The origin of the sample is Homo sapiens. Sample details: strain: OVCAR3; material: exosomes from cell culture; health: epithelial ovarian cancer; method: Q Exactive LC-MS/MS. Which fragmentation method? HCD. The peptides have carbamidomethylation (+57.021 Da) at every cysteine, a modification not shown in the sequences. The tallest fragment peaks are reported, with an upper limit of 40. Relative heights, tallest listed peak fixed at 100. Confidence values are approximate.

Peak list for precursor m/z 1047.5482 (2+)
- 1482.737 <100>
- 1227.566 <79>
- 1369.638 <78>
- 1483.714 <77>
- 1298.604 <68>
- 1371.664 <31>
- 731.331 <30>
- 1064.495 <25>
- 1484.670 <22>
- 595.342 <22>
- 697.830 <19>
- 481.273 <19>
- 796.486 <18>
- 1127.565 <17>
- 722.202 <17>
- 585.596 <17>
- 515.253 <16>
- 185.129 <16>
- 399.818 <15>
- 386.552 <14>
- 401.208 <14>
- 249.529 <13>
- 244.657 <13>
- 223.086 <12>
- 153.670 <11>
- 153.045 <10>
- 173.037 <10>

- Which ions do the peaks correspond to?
  1482.737 y13, 1227.566 y10, 1369.638 y12, 1298.604 y11, 731.331 y6, 1064.495 y9, 595.342 b6-NH3, 481.273 b5-H2O, 796.486 b8, 515.253 y4, 185.129 b2, 401.208 y3

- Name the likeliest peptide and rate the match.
  ALLSNILAAYSFVSENPER - 0.99

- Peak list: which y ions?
  y3, y4, y6, y9, y10, y11, y12 and y13.